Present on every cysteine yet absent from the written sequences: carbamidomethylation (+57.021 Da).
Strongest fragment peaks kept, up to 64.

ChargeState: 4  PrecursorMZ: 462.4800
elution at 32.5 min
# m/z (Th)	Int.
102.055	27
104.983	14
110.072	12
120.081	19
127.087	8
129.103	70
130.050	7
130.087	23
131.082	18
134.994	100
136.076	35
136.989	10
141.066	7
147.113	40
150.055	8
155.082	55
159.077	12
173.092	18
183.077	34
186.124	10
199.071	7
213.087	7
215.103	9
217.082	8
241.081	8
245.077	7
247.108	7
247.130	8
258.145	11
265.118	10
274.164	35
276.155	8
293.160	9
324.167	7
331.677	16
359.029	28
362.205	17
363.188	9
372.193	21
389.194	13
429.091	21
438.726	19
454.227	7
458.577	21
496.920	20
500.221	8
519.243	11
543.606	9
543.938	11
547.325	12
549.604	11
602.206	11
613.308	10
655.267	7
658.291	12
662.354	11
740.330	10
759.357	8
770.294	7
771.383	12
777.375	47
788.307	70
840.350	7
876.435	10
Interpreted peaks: y1 +K (147.113) | y3 +SQ (362.205) | y5 +GK (547.325) | y5++ (274.164) | y6 +D (662.354) | y6++ (331.677) | y7 +D (777.375) | y7++ (389.194) | y8++ +V (438.726) | y12+++ (458.577) | y13+++ +D (496.920) | y15+++ +GT (549.604) | y1-H2O (129.103) | y1-NH3 (130.087) | y2-NH3 (258.145) | b2-H2O (183.077) | a1 (102.055) | a2 (173.092) | internal DNRN (500.221)
Peptide: EAGTDNRNIVDDGKSQK, 99%
Mods: none; Formula: C73H123N25O31; Calculated monoisotopic mass: 1845.8817 Da; Share of listed intensity explained: 39%; Bond coverage: 9 of 16; Source protein: tRNA (adenine(58)-N(1))-methyltransferase non-catalytic subunit TRM6 (TRMT6, Q9UJA5); Taxon: Homo sapiens; Measured neutral mass: 1845.891 Da

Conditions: The sample was sourced from Homo sapiens. Proteins were proteolysed with trypsin. For these spectra the fragmentation method was HCD.